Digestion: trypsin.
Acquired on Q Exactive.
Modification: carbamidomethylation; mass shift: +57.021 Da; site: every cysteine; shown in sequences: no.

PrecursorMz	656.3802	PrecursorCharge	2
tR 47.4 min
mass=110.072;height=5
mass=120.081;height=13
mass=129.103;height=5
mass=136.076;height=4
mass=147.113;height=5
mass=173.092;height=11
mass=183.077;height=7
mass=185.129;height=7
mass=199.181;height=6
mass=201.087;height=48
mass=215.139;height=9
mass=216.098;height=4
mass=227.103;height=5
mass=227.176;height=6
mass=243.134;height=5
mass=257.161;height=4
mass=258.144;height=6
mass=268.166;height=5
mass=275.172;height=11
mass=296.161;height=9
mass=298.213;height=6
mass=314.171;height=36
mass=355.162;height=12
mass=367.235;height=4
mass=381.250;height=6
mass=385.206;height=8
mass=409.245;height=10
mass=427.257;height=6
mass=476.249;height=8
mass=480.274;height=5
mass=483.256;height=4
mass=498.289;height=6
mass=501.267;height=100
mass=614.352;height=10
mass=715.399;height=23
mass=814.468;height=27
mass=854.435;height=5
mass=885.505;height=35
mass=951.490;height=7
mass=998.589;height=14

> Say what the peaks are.
501.27 = y4, 201.09 = b2, 314.17 = b3, 885.51 = y8, 814.47 = y7, 715.40 = y6, 998.59 = y9, 355.16 = int. PEQ, 275.17 = y2, 173.09 = a2, 614.35 = y5, 409.25 = b4-H2O, 296.16 = b3-H2O, 215.14 = int. TI, 183.08 = b2-H2O, 185.13 = int. AL, 298.21 = int. ALL, 227.18 = int. LL, 199.18 = int. LL-CO, 427.26 = b4, 258.14 = y2-NH3, 498.29 = b5, 129.10 = y1-H2O, 227.10 = int. PE, 147.11 = y1, 483.26 = y4-H2O, 257.16 = y2-H2O

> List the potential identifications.
EALLAVTIPEQK
ID confidence: confident